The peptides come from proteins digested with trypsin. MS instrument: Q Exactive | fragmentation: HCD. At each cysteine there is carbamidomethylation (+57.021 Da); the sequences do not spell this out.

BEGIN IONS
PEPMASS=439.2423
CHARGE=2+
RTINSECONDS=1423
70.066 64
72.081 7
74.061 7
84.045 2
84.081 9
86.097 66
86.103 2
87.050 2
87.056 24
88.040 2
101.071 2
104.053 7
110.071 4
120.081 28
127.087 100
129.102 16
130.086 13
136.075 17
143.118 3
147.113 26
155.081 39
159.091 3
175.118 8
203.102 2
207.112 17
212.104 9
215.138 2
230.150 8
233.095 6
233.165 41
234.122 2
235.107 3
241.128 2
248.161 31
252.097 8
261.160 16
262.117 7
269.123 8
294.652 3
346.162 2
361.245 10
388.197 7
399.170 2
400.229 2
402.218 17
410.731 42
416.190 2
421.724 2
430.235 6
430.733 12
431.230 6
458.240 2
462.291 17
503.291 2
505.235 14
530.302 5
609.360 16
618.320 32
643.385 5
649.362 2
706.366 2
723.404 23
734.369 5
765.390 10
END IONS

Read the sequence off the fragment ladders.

In neutral form, the 2+ precursor at m/z 439.2423 has a mass of 876.470 Da.

y ions, from the C-terminus, starting at water plus a proton (19.018):
y1 147.113: +128.095 = K
y2 248.161: +101.048 = T
y3 361.245: +113.084 = L/I
y4 462.291: +101.046 = T
y5 609.360: +147.069 = F
y6 723.404: +114.044 = N
From the end of the y ladder to the whole peptide (MH+): 154.07 = a mass that would fit G + P

b ions: N-terminus first, starting mass one proton (1.007):
b2 155.081: +154.074 = a mass that would fit G + P
b3 269.123: +114.042 = N
b4 416.190: +147.067 = F

The steps fix (154.074 Da)NFTLTK, where a mass stands for residues that they leave open. L is written for L/I.

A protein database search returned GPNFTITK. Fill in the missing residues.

- GP: calculated 154.074, observed 154.074
The peptide's calculated mass is 876.471 Da.

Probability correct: 0.99
Matched peaks:
y1 147.11
y2 248.16
y3 361.25
y4 462.29
y5 609.36
y6 723.40
y7++ 410.73
b2 155.08
b3 269.12
b4 416.19
y1-H2O 129.10
y1-NH3 130.09
y2-H2O 230.15
y7-NH3++ 402.22
b3-NH3 252.10
b4-NH3 399.17
a2 127.09
a3 241.13
a4 388.20
p-H2O++ 430.24
p-NH3++ 430.73
internal PN 212.10
internal TI 215.14
internal NF-CO 234.12
internal NF 262.12
imm P 70.07
imm T 74.06
imm K-NH3 84.08
imm L/I 86.10
imm N 87.06
imm F 120.08